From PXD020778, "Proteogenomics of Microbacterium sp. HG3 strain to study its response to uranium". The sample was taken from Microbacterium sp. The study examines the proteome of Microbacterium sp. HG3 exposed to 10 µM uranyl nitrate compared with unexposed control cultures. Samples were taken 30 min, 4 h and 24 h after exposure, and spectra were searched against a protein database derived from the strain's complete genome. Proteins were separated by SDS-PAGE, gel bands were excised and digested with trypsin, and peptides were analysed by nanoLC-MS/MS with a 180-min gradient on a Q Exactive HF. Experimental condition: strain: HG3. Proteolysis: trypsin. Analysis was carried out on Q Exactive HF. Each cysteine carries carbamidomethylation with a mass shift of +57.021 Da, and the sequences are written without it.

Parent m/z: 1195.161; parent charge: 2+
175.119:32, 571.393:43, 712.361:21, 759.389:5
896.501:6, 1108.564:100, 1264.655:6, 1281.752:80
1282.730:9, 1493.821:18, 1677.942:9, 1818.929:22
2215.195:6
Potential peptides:
1) [Acetyl]-TTPVRDALPDGVPALTGDVLAIR (0.90)
PTMs: acetylation on the N-terminus | Elemental formula: C105H177N29O34 | Calculated mass: 2388.3013 Da | Intensity explained: 94% | Cleavages seen: 6 of 22 | Stretches of unproven order: T1-D6, A7-L8, P9-D10, G11-V12, P13-D18, V19-I22
Assignments:
175.119  y1
571.393  y5
712.361  b6
1108.564  b10
1264.655  b12
1281.752  y13
1493.821  y15
1677.942  y17
1818.929  b18
2215.195  b22